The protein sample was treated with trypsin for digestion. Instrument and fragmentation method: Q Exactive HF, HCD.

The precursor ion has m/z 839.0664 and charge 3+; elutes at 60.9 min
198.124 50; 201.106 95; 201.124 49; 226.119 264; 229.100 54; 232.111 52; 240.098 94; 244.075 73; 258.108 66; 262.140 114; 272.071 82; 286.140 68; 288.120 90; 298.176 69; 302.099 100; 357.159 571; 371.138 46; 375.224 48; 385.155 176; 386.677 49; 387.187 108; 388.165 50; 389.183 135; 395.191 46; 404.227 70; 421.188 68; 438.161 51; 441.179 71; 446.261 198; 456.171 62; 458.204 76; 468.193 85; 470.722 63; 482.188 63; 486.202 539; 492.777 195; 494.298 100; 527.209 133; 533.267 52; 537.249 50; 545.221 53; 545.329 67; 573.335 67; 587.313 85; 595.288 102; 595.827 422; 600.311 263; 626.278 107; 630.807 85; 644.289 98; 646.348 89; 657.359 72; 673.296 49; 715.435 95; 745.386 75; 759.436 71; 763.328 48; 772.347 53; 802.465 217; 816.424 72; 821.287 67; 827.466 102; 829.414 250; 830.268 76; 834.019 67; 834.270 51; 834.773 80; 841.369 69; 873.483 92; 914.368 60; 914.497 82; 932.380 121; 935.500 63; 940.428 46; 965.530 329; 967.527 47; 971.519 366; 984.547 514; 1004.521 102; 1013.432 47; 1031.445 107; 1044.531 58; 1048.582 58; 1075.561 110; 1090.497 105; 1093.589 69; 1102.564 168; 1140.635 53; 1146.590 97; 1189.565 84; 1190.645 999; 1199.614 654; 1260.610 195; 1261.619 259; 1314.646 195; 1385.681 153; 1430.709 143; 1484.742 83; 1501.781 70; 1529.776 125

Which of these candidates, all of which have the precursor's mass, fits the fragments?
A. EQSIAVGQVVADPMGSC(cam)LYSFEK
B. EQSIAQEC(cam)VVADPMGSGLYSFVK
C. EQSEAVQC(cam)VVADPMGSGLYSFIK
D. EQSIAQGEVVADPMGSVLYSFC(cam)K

EQSEAVQC(cam)VVADPMGSGLYSFIK, candidate C.

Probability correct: 0.99
Fragment matches: y4 at 494.298, y5 +Y at 657.359, y7 +GL at 827.466, y8 +S at 914.497, y9 +G at 971.519, y10 +M at 1102.564, y11 +P at 1199.614, y11^2+ at 600.311, y12 +D at 1314.646, y13 +A at 1385.681, y14 +V at 1484.742, b2 +EQ at 258.108, b5 +SEA at 545.221, b6 +V at 644.289, b7 +Q at 772.347, b8 +C(cam) at 932.380, b9 +V at 1031.445, b2-H2O at 240.098, b4-H2O at 456.171, b5-H2O at 527.209, b6-H2O at 626.278, b8-H2O at 914.368, b9-H2O at 1013.432, VAD internal at 286.140, SEA internal at 288.120, SEAV internal at 387.187, VQC(cam) internal at 388.165